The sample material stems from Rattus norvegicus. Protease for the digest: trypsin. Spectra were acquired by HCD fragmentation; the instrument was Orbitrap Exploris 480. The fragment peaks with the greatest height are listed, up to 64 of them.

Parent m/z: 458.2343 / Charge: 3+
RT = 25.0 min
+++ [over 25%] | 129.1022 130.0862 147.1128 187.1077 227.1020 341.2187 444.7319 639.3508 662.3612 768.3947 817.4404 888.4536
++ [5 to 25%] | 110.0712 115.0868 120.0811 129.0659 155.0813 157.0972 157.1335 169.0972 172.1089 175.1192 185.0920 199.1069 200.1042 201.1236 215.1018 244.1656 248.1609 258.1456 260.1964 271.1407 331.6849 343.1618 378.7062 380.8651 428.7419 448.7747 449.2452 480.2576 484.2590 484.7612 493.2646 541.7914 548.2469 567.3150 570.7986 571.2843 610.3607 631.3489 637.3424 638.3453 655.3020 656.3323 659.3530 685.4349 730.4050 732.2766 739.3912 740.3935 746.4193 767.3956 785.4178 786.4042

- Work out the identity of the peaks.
  y1 +K at 147.1128, y2 +P at 244.1656, y3 +P at 341.2187, y6 +PSH at 662.3612, y6^2 at 331.6849, y8 +PE at 888.4536, y8^2 at 444.7319, b2 +DV at 215.1018, b3 +Q at 343.1618, y1-H2O at 129.1022, y1-NH3 at 130.0862, y11-H2O^2 at 570.7986, y11-NH3^2 at 571.2843, a2 at 187.1077, internal-PS-CO at 157.0972, internal-AP at 169.0972, internal-QA-CO at 172.1089, internal-PS at 185.0920, internal-PE-CO at 199.1069, internal-QA at 200.1042, internal-PE at 227.1020, internal-QAA at 271.1407, internal-PEPSH at 548.2469, H immonium at 110.0712

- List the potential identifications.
  1) DVQAAPEPSHPPK: 99%

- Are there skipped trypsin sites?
  None present.

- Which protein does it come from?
  Acyl-CoA-binding domain-containing protein 4 (Acbd4, Q6DGF9), residues 146 to 158.

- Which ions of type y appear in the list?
  y1, y2, y3, y6 and y8.